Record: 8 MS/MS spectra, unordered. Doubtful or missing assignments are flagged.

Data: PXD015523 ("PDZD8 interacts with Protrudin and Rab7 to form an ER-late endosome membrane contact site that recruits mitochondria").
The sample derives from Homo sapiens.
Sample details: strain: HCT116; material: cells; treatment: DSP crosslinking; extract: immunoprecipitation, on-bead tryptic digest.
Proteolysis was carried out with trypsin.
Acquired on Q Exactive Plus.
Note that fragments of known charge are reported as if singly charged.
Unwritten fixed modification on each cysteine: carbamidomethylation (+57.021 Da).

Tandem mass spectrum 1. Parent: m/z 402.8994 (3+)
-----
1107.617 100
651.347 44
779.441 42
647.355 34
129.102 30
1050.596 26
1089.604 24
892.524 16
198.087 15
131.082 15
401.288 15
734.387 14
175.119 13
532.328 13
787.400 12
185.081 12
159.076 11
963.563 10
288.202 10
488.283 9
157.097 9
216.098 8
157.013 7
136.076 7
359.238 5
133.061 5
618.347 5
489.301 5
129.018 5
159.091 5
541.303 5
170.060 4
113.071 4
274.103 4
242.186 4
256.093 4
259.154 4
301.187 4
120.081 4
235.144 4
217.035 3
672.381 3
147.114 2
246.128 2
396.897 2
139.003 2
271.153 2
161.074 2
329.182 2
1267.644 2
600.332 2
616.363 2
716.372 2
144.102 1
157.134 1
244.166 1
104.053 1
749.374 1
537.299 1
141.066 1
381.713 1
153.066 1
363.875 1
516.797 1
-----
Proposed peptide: VGSALKYEALR
ID confidence: 0.99
Other candidates: none
Modified residues: none | Elemental formula: C54H91N15O16 | Monoisotopic mass: 1205.6768 Da | Stretches of unproven order: none
Assignments:
-----
1107.617 100 (y10)
651.347 44 (y5)
779.441 42 (y6)
647.355 34 (unknown)
129.102 30 (a2)
1050.596 26 (y9)
1089.604 24 (y10-H2O)
892.524 16 (y7)
198.087 15 (internal GSA-H2O)
131.082 15 (internal SA-CO)
401.288 15 (unknown)
734.387 14 (unknown)
175.119 13 (y1)
532.328 13 (unknown)
787.400 12 (unknown)
185.081 12 (unknown)
159.076 11 (internal SA)
963.563 10 (y8)
288.202 10 (y2)
488.283 9 (y4)
157.097 9 (b2)
216.098 8 (internal GSA)
157.013 7 (unknown)
136.076 7 (Imm-Y)
359.238 5 (y3)
133.061 5 (unknown)
618.347 5 (unknown)
489.301 5 (unknown)
129.018 5 (unknown)
159.091 5 (unknown)
541.303 5 (unknown)
170.060 4 (unknown)
113.071 4 (unknown)
274.103 4 (unknown)
242.186 4 (internal LK)
256.093 4 (unknown)
259.154 4 (unknown)
301.187 4 (unknown)
120.081 4 (unknown)
235.144 4 (unknown)
217.035 3 (unknown)
672.381 3 (unknown)
147.114 2 (unknown)
246.128 2 (unknown)
396.897 2 (precursor-H2O³⁺)
139.003 2 (unknown)
271.153 2 (unknown)
161.074 2 (unknown)
329.182 2 (internal GSAL)
1267.644 2 (unknown)
600.332 2 (unknown)
616.363 2 (unknown)
716.372 2 (unknown)
144.102 1 (unknown)
157.134 1 (unknown)
244.166 1 (unknown)
104.053 1 (unknown)
749.374 1 (unknown)
537.299 1 (unknown)
141.066 1 (internal SA-H2O)
381.713 1 (y6-NH3²⁺)
153.066 1 (unknown)
363.875 1 (unknown)
516.797 1 (unknown)
-----

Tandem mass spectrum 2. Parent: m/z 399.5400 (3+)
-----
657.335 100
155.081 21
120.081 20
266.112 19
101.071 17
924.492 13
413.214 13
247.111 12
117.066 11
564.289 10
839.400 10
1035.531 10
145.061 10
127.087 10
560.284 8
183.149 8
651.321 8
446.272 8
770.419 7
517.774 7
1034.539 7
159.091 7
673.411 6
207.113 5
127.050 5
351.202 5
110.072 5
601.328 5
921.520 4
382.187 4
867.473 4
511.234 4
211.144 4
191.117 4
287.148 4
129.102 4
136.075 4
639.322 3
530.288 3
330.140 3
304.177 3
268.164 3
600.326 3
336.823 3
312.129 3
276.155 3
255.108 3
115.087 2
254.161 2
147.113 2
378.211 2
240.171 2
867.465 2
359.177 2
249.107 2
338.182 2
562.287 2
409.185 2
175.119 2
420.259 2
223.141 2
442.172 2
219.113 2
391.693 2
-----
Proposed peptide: GSQGPLPFHEK
ID confidence: 0.99
Other candidates: none
Modified residues: none | Elemental formula: C54H81N15O16 | Monoisotopic mass: 1195.5986 Da | Stretches of unproven order: G1-S2
Assignments:
-----
657.335 100 (y5)
155.081 21 (internal GP)
120.081 20 (Imm-F)
266.112 19 (unknown)
101.071 17 (Imm-Q)
924.492 13 (y8)
413.214 13 (y3)
247.111 12 (unknown)
117.066 11 (a2)
564.289 10 (unknown)
839.400 10 (unknown)
1035.531 10 (y9-NH3)
145.061 10 (b2)
127.087 10 (internal GP-CO)
560.284 8 (y4)
183.149 8 (internal PL-CO)
651.321 8 (unknown)
446.272 8 (unknown)
770.419 7 (y6)
517.774 7 (y9-H2O²⁺)
1034.539 7 (y9-H2O)
159.091 7 (unknown)
673.411 6 (unknown)
207.113 5 (y3²⁺)
127.050 5 (b2-H2O)
351.202 5 (unknown)
110.072 5 (Imm-H)
601.328 5 (unknown)
921.520 4 (unknown)
382.187 4 (internal PFH)
867.473 4 (y7)
511.234 4 (unknown)
211.144 4 (internal PL)
191.117 4 (unknown)
287.148 4 (unknown)
129.102 4 (y1-H2O)
136.075 4 (unknown)
639.322 3 (y5-H2O)
530.288 3 (unknown)
330.140 3 (b4)
304.177 3 (unknown)
268.164 3 (internal GPL)
600.326 3 (unknown)
336.823 3 (unknown)
312.129 3 (b4-H2O)
276.155 3 (y2)
255.108 3 (b3-H2O)
115.087 2 (unknown)
254.161 2 (unknown)
147.113 2 (y1)
378.211 2 (unknown)
240.171 2 (unknown)
867.465 2 (unknown)
359.177 2 (unknown)
249.107 2 (unknown)
338.182 2 (unknown)
562.287 2 (unknown)
409.185 2 (b5-H2O)
175.119 2 (unknown)
420.259 2 (unknown)
223.141 2 (unknown)
442.172 2 (unknown)
219.113 2 (unknown)
391.693 2 (unknown)
-----

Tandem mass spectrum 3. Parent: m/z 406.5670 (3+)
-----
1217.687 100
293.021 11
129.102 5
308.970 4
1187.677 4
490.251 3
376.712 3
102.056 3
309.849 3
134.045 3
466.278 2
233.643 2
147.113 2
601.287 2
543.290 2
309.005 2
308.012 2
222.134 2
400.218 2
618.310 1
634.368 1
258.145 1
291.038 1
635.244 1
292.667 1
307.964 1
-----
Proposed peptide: RRSPSPAPPPR
ID confidence: 0.60
Other candidates: none
Assignments:
-----
1217.687 100 (precursor)
293.021 11 (unknown)
129.102 5 (unknown)
308.970 4 (unknown)
1187.677 4 (unknown)
490.251 3 (unknown)
376.712 3 (b7²⁺)
102.056 3 (unknown)
309.849 3 (unknown)
134.045 3 (unknown)
466.278 2 (y4)
233.643 2 (y4²⁺)
147.113 2 (unknown)
601.287 2 (unknown)
543.290 2 (unknown)
309.005 2 (unknown)
308.012 2 (unknown)
222.134 2 (unknown)
400.218 2 (unknown)
618.310 1 (unknown)
634.368 1 (y6)
258.145 1 (unknown)
291.038 1 (unknown)
635.244 1 (unknown)
292.667 1 (b5²⁺)
307.964 1 (unknown)
-----

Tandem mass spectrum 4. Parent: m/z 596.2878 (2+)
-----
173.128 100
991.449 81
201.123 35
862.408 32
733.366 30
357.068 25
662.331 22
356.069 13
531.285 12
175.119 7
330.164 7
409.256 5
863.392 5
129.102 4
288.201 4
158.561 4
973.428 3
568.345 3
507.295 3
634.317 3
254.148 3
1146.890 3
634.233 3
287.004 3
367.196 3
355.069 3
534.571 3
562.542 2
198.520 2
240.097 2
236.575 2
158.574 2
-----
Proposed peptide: SIEEAMNEIR
ID confidence: 0.99
Other candidates: none
Modified residues: none | Elemental formula: C48H82N14O19S | Monoisotopic mass: 1190.5601 Da | Stretches of unproven order: S1-I2, N7-E8
Assignments:
-----
173.128 100 (a2)
991.449 81 (y8)
201.123 35 (b2)
862.408 32 (y7)
733.366 30 (y6)
357.068 25 (unknown)
662.331 22 (y5)
356.069 13 (unknown)
531.285 12 (y4)
175.119 7 (y1)
330.164 7 (b3)
409.256 5 (unknown)
863.392 5 (unknown)
129.102 4 (unknown)
288.201 4 (y2)
158.561 4 (unknown)
973.428 3 (y8-H2O)
568.345 3 (unknown)
507.295 3 (unknown)
634.317 3 (unknown)
254.148 3 (unknown)
1146.890 3 (unknown)
634.233 3 (unknown)
287.004 3 (unknown)
367.196 3 (unknown)
355.069 3 (unknown)
534.571 3 (unknown)
562.542 2 (unknown)
198.520 2 (unknown)
240.097 2 (unknown)
236.575 2 (unknown)
158.574 2 (unknown)
-----

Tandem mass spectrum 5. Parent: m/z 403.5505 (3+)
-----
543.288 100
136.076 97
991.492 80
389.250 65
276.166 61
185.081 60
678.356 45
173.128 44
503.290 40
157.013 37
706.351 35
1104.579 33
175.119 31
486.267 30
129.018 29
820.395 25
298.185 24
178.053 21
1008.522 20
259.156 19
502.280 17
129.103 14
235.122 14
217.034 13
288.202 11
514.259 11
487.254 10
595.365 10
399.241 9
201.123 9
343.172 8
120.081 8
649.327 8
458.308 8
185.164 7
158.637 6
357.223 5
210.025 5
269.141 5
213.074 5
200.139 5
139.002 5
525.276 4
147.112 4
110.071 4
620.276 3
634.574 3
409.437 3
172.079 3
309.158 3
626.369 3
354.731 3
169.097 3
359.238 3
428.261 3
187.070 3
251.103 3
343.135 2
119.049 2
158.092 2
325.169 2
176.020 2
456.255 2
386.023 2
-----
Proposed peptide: SLRADYNLTR
ID confidence: 0.99
Other candidates: none
Modified residues: none | Elemental formula: C51H85N17O17 | Monoisotopic mass: 1207.6309 Da | Stretches of unproven order: S1-L2
Assignments:
-----
543.288 100 (b5)
136.076 97 (Imm-Y)
991.492 80 (y8-NH3)
389.250 65 (y3)
276.166 61 (y2)
185.081 60 (unknown)
678.356 45 (a6)
173.128 44 (a2)
503.290 40 (y4)
157.013 37 (unknown)
706.351 35 (b6)
1104.579 33 (y9-NH3)
175.119 31 (y1)
486.267 30 (y4-NH3)
129.018 29 (unknown)
820.395 25 (b7)
298.185 24 (unknown)
178.053 21 (unknown)
1008.522 20 (y8)
259.156 19 (unknown)
502.280 17 (unknown)
129.103 14 (unknown)
235.122 14 (unknown)
217.034 13 (unknown)
288.202 11 (unknown)
514.259 11 (unknown)
487.254 10 (unknown)
595.365 10 (unknown)
399.241 9 (unknown)
201.123 9 (b2)
343.172 8 (internal RAD)
120.081 8 (unknown)
649.327 8 (y5-NH3)
458.308 8 (unknown)
185.164 7 (unknown)
158.637 6 (unknown)
357.223 5 (b3)
210.025 5 (unknown)
269.141 5 (unknown)
213.074 5 (unknown)
200.139 5 (unknown)
139.002 5 (unknown)
525.276 4 (b5-H2O)
147.112 4 (unknown)
110.071 4 (unknown)
620.276 3 (unknown)
634.574 3 (unknown)
409.437 3 (unknown)
172.079 3 (unknown)
309.158 3 (unknown)
626.369 3 (unknown)
354.731 3 (unknown)
169.097 3 (unknown)
359.238 3 (unknown)
428.261 3 (b4)
187.070 3 (internal AD)
251.103 3 (unknown)
343.135 2 (unknown)
119.049 2 (unknown)
158.092 2 (y1-NH3)
325.169 2 (y5-NH3²⁺)
176.020 2 (unknown)
456.255 2 (internal LRAD)
386.023 2 (unknown)
-----

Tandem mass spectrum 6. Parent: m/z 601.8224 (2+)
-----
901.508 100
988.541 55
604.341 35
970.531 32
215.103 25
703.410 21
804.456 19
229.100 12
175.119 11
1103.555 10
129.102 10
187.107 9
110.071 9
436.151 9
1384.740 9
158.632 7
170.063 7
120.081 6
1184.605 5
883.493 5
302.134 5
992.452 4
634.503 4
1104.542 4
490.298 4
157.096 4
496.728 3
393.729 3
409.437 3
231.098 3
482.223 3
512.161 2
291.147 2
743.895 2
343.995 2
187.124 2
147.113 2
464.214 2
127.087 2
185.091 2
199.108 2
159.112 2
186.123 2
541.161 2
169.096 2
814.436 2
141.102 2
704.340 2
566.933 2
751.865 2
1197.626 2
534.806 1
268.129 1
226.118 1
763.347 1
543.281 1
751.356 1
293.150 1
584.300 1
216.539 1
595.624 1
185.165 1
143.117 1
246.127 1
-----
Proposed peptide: VDSPTVNTTLR
ID confidence: 0.99
Other candidates: none
Modified residues: none | Elemental formula: C50H87N15O19 | Monoisotopic mass: 1201.6303 Da | Stretches of unproven order: V1-D2, T8-L10
Assignments:
-----
901.508 100 (y8)
988.541 55 (y9)
604.341 35 (y5)
970.531 32 (y9-H2O)
215.103 25 (b2)
703.410 21 (y6)
804.456 19 (y7)
229.100 12 (unknown)
175.119 11 (y1)
1103.555 10 (unknown)
129.102 10 (unknown)
187.107 9 (a2)
110.071 9 (unknown)
436.151 9 (unknown)
1384.740 9 (unknown)
158.632 7 (unknown)
170.063 7 (unknown)
120.081 6 (unknown)
1184.605 5 (unknown)
883.493 5 (y8-H2O)
302.134 5 (b3)
992.452 4 (unknown)
634.503 4 (unknown)
1104.542 4 (unknown)
490.298 4 (y4)
157.096 4 (internal SP-CO)
496.728 3 (unknown)
393.729 3 (y7-H2O²⁺)
409.437 3 (unknown)
231.098 3 (unknown)
482.223 3 (b5-H2O)
512.161 2 (unknown)
291.147 2 (unknown)
743.895 2 (unknown)
343.995 2 (unknown)
187.124 2 (unknown)
147.113 2 (unknown)
464.214 2 (unknown)
127.087 2 (unknown)
185.091 2 (internal SP)
199.108 2 (internal PT)
159.112 2 (unknown)
186.123 2 (unknown)
541.161 2 (unknown)
169.096 2 (unknown)
814.436 2 (unknown)
141.102 2 (unknown)
704.340 2 (unknown)
566.933 2 (unknown)
751.865 2 (unknown)
1197.626 2 (unknown)
534.806 1 (unknown)
268.129 1 (unknown)
226.118 1 (unknown)
763.347 1 (unknown)
543.281 1 (y10-H2O²⁺)
751.356 1 (unknown)
293.150 1 (unknown)
584.300 1 (unknown)
216.539 1 (unknown)
595.624 1 (unknown)
185.165 1 (unknown)
143.117 1 (unknown)
246.127 1 (unknown)
-----

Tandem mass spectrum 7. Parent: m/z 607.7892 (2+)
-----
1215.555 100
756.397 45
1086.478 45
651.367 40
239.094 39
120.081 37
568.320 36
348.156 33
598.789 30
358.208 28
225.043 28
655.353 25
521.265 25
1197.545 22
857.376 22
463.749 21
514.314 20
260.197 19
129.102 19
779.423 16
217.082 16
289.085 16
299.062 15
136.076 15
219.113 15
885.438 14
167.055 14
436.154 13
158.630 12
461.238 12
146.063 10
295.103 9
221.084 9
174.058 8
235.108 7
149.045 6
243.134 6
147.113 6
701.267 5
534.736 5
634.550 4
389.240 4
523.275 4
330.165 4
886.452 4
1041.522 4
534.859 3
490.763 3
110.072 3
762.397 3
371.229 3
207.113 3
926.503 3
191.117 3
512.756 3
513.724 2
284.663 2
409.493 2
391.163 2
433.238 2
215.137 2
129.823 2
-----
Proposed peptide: [Acetyl]-MDFQHRPGGK
ID confidence: 0.99
Other candidates: none
Modified residues: acetylation on the N-terminus | Elemental formula: C52H79N17O15S | Monoisotopic mass: 1213.5662 Da | Stretches of unproven order: P7-G9
Assignments:
-----
1215.555 100 (unknown)
756.397 45 (unknown)
1086.478 45 (unknown)
651.367 40 (y6)
239.094 39 (unknown)
120.081 37 (Imm-F)
568.320 36 (unknown)
348.156 33 (unknown)
598.789 30 (precursor-H2O²⁺)
358.208 28 (y4)
225.043 28 (unknown)
655.353 25 (unknown)
521.265 25 (y9²⁺)
1197.545 22 (unknown)
857.376 22 (b6)
463.749 21 (y8²⁺)
514.314 20 (y5)
260.197 19 (unknown)
129.102 19 (y1-H2O)
779.423 16 (y7)
217.082 16 (unknown)
289.085 16 (b2)
299.062 15 (unknown)
136.076 15 (unknown)
219.113 15 (unknown)
885.438 14 (unknown)
167.055 14 (unknown)
436.154 13 (b3)
158.630 12 (unknown)
461.238 12 (unknown)
146.063 10 (a1)
295.103 9 (unknown)
221.084 9 (unknown)
174.058 8 (b1)
235.108 7 (unknown)
149.045 6 (unknown)
243.134 6 (unknown)
147.113 6 (y1)
701.267 5 (b5)
534.736 5 (b9²⁺)
634.550 4 (unknown)
389.240 4 (unknown)
523.275 4 (unknown)
330.165 4 (unknown)
886.452 4 (unknown)
1041.522 4 (y9)
534.859 3 (unknown)
490.763 3 (unknown)
110.072 3 (Imm-H)
762.397 3 (y7-NH3)
371.229 3 (unknown)
207.113 3 (unknown)
926.503 3 (y8)
191.117 3 (unknown)
512.756 3 (y9-NH3²⁺)
513.724 2 (unknown)
284.663 2 (unknown)
409.493 2 (unknown)
391.163 2 (internal DFQ)
433.238 2 (unknown)
215.137 2 (unknown)
129.823 2 (unknown)
-----

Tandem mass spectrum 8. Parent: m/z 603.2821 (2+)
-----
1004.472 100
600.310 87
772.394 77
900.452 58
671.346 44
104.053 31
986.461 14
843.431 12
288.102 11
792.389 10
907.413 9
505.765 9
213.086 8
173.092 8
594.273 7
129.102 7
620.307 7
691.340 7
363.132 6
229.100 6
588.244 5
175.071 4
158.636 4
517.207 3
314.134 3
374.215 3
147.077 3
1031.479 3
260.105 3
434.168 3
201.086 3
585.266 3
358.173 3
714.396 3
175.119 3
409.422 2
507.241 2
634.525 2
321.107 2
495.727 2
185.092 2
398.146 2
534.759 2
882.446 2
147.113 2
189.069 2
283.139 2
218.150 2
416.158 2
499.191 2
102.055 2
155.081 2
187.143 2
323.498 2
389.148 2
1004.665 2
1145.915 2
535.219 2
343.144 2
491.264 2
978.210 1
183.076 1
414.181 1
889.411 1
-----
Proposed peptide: SSMGATAPEAQR
ID confidence: 0.99
Other candidates: none
Modified residues: none | Elemental formula: C47H80N16O19S | Monoisotopic mass: 1204.5506 Da | Stretches of unproven order: P8-E9, A10-Q11
Assignments:
-----
1004.472 100 (unknown)
600.310 87 (y5)
772.394 77 (y7)
900.452 58 (y9)
671.346 44 (y6)
104.053 31 (Imm-M)
986.461 14 (unknown)
843.431 12 (y8)
288.102 11 (b3-H2O)
792.389 10 (unknown)
907.413 9 (unknown)
505.765 9 (unknown)
213.086 8 (unknown)
173.092 8 (internal AT)
594.273 7 (precursor-H2O²⁺)
129.102 7 (unknown)
620.307 7 (unknown)
691.340 7 (unknown)
363.132 6 (b4)
229.100 6 (unknown)
588.244 5 (b7-H2O)
175.071 4 (b2)
158.636 4 (unknown)
517.207 3 (b6-H2O)
314.134 3 (unknown)
374.215 3 (y3)
147.077 3 (a2)
1031.479 3 (unknown)
260.105 3 (internal MGA)
434.168 3 (b5)
201.086 3 (internal EA)
585.266 3 (unknown)
358.173 3 (unknown)
714.396 3 (unknown)
175.119 3 (y1)
409.422 2 (unknown)
507.241 2 (y10-H2O²⁺)
634.525 2 (unknown)
321.107 2 (unknown)
495.727 2 (unknown)
185.092 2 (unknown)
398.146 2 (unknown)
534.759 2 (unknown)
882.446 2 (y9-H2O)
147.113 2 (unknown)
189.069 2 (internal MG)
283.139 2 (unknown)
218.150 2 (unknown)
416.158 2 (b5-H2O)
499.191 2 (unknown)
102.055 2 (Imm-E)
155.081 2 (internal AT-H2O)
187.143 2 (unknown)
323.498 2 (unknown)
389.148 2 (unknown)
1004.665 2 (unknown)
1145.915 2 (unknown)
535.219 2 (b6)
343.144 2 (unknown)
491.264 2 (unknown)
978.210 1 (unknown)
183.076 1 (internal EA-H2O)
414.181 1 (unknown)
889.411 1 (unknown)
-----